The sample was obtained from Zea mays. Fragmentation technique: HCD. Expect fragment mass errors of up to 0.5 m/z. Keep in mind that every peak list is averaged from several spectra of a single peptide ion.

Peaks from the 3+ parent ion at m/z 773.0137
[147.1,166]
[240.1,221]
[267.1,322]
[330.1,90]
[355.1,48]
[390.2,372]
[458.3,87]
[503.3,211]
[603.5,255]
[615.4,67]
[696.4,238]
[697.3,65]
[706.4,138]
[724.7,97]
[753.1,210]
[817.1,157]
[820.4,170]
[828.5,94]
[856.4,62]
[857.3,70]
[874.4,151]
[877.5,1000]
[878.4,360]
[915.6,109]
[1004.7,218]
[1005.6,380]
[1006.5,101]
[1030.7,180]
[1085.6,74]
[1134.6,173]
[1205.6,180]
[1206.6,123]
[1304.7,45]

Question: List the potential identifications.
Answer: AAS(ph)MEDKLSVAEKGDSVEGGEK - 0.99

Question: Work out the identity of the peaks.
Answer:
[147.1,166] y1
[240.1,221] n/a
[267.1,322] n/a
[330.1,90] n/a
[355.1,48] n/a
[390.2,372] y4
[458.3,87] b9-H3PO4++
[503.3,211] y10++
[603.5,255] y12++
[615.4,67] n/a
[696.4,238] y14++
[697.3,65] n/a
[706.4,138] n/a
[724.7,97] b21+++
[753.1,210] y15++
[817.1,157] y16++
[820.4,170] y8
[828.5,94] b8-H3PO4
[856.4,62] n/a
[857.3,70] n/a
[874.4,151] y17++
[877.5,1000] y9
[878.4,360] y9 iso1
[915.6,109] b18-H3PO4++ or b9-H3PO4
[1004.7,218] y19++
[1005.6,380] y10
[1006.5,101] y10 iso1
[1030.7,180] n/a
[1085.6,74] b11-H3PO4
[1134.6,173] y11
[1205.6,180] y12
[1206.6,123] y12 iso1
[1304.7,45] y13

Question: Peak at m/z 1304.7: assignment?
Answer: m/z 1304.7 represents y13, namely the last 13 residues (VAEKGDSVEGGEK), charge 1+.